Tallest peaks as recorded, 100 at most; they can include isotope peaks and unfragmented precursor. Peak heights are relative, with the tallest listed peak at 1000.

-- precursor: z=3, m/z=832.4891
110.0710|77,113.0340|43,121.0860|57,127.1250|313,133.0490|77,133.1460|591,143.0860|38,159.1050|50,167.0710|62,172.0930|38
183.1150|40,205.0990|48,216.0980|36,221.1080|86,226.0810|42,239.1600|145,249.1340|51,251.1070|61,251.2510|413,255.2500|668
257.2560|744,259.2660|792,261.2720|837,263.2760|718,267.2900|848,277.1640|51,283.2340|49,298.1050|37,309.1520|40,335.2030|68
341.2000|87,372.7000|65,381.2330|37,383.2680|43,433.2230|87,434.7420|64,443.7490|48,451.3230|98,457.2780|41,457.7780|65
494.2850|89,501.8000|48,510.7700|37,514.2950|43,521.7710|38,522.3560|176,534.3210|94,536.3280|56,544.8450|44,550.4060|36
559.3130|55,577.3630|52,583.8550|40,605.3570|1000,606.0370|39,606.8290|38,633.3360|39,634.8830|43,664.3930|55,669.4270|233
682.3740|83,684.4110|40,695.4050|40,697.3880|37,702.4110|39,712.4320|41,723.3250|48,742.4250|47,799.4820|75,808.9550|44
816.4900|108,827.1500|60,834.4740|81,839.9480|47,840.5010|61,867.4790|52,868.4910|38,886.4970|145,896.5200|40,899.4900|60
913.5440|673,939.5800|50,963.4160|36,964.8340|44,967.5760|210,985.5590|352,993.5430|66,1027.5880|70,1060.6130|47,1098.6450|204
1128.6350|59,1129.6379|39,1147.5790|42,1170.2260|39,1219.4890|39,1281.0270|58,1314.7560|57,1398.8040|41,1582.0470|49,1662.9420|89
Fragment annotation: y(1) +K[TMTpro] = 451.3230, y(2) +A = 522.3560, y(3) +F = 669.4270, y(4) +F = 816.4900, y(5) +P = 913.5440, y(5) 2+ = 457.2780, y(6) +N = 1027.5880, y(6) 2+ = 514.2950, y(7) +T = 1128.6350, b(2) +[TMTpro]-TQ = 534.3210, b(3) +A = 605.3570, b(4) +P = 702.4110, b(6) +PS = 886.4970, b(7) +V = 985.5590, b(8) +I = 1098.6450, y(5)-NH3 = 896.5200, b(14)-NH3 = 1662.9420, a(3) = 577.3630, tag reporter = 127.1250, tag reporter = 133.1460, y(7) isotope = 1129.6379
Candidate: [TMTpro]-TQAPPSVILGVTNPFFAK[TMTpro]
Assignment confidence: 99%
Alternative assignments: none
Explained intensity: 33%; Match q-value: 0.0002; Measured neutral mass: 2494.445 Da; Order not fixed by the main ion series: T1-Q2, P5-S6, L9-V11

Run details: Sample organism: Cricetulus griseus. Recorded for this sample: run type: fraction series; strain: CHO-K1 GS; material: cells; extract: tryptic peptides, high pH reversed-phase fraction; fraction: fraction 4. Proteins were cut into peptides with trypsin. MS/MS acquired on timsTOF Pro.